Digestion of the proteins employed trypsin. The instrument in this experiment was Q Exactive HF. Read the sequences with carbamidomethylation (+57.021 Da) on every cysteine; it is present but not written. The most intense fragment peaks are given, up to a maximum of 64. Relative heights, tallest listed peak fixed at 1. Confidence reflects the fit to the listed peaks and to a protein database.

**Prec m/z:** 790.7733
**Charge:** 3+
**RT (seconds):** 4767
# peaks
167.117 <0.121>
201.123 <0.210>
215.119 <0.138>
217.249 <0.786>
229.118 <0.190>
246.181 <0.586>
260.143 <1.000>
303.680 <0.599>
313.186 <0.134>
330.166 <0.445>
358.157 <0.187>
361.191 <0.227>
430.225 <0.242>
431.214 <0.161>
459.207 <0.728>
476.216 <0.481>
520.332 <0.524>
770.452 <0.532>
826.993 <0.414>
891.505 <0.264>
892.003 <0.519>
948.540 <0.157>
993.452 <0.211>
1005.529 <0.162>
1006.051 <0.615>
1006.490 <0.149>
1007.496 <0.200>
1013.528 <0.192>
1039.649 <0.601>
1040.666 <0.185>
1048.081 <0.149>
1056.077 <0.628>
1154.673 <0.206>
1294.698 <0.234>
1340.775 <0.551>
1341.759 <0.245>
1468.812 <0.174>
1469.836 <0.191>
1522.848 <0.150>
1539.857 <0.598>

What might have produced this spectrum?
MKTDIEIAQSVDLRPITNVVK
Probability correct: 0.99

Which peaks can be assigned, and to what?
y2 = 246.181 | y9 = 1039.649 | y9++ = 520.332 | y10 = 1154.673 | y12 = 1340.775 | y14 = 1539.857 | y14++ = 770.452 | y15++ = 826.993 | y16++ = 891.505 | y19++ = 1056.077 | b2 = 260.143 | b3 = 361.191 | b4 = 476.216 | b18++ = 1013.528 | y14-NH3 = 1522.848 | int(DI-CO) = 201.123 | int(DI) = 229.118 | int(IAQ) = 313.186 | int(TDI) = 330.166 | int(DIE) = 358.157 | int(TDIE) = 459.207 | y16++ iso1 = 892.003

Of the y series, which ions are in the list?
y2, y9, y10, y12, y14, y15, y16 and y19.